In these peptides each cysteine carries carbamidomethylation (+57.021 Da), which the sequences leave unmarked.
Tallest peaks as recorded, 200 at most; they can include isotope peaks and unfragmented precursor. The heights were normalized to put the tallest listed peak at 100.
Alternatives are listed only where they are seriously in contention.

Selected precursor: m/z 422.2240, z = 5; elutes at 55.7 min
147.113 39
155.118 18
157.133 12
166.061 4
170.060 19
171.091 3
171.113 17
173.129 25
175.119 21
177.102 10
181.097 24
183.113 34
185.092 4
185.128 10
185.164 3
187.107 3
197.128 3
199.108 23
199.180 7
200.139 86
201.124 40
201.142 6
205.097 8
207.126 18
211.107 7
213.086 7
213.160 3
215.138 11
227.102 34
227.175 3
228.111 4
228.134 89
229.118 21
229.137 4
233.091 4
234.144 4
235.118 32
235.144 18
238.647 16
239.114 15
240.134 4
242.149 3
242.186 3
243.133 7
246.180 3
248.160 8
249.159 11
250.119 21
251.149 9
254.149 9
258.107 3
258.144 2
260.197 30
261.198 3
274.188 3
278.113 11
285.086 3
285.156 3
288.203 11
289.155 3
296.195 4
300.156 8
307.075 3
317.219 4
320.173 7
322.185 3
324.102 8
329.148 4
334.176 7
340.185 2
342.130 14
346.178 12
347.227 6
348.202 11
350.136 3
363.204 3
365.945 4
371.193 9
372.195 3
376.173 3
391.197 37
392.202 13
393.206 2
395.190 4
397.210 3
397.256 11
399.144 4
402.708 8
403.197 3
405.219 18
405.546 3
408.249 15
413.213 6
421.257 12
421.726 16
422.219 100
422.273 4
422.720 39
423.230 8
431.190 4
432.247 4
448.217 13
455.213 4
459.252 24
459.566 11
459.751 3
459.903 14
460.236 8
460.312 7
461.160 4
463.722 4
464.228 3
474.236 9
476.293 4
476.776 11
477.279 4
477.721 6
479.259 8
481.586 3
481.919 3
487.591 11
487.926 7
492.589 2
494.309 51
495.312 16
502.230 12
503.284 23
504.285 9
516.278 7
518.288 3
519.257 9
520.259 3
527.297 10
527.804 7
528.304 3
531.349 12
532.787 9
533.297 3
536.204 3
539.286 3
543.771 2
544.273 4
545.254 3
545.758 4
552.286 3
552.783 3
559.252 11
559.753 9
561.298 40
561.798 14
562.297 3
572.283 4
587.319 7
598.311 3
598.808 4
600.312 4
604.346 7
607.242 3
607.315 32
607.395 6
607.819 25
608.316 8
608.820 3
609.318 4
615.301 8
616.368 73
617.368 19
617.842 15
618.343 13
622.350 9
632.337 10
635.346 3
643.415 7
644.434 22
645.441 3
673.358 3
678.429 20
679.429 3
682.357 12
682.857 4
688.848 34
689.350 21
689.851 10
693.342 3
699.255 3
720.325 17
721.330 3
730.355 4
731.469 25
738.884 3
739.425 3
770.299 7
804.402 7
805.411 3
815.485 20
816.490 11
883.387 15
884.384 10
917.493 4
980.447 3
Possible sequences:
1. INYLGAVYCTHHALPHLK - 50%
2. INYLGAVYCTHHALPHIK - 50%
I/L variants: identical fragment masses.
Peak identities (first sequence): y1 at 147.113, a2 at 200.139, a2 M+1 at 201.142, b2-NH3 at 211.107, b2 at 228.134, b2 M+1 at 229.137, internal LGA at 242.149, y2-H2O at 242.186, y2 at 260.197, y2 M+1 at 261.198, internal HAL at 322.185, internal YLG at 334.176, internal LPH at 348.202, a3 at 363.204, internal THH at 376.173, b3 at 391.197, b3 M+1 at 392.202, b3 M+2 at 393.206, y3 at 397.256, internal CTH at 399.144, y10 3+ at 405.219, y7 2+ at 408.249, internal NYLG at 448.217, y11 3+ at 459.566, y11 3+ M+1 at 459.903, y11 3+ M+2 at 460.236, y8 2+ at 476.776, y8 2+ M+1 at 477.279, y12 3+ at 492.589, y4 at 494.309, y4 M+1 at 495.312, y9-H2O 2+ at 518.288, y9 2+ at 527.297, y9 2+ M+1 at 527.804, y9 2+ M+2 at 528.304, internal CTHH at 536.204, b5-NH3 at 544.273, b5 at 561.298, b5 M+1 at 562.297, y10-H2O 2+ at 598.311, y10-NH3 2+ at 598.808, a6 at 604.346, y10 2+ at 607.315, y5 at 607.395, y10 2+ M+1 at 607.819, y10 2+ M+2 at 608.316, y10 2+ M+3 at 608.820, b6 at 632.337, y6 at 678.429, y6 M+1 at 679.429, y11 2+ at 688.848, y11 2+ M+1 at 689.350, y11 2+ M+2 at 689.851, y7 at 815.485, y7 M+1 at 816.490

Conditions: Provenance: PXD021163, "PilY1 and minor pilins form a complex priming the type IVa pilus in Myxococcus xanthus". This sample is of Myxococcus xanthus DK 1622 origin. Sample conditions: strain: DK1622 derivative. The proteins were cleaved with trypsin. Mass spectrometer: Q Exactive.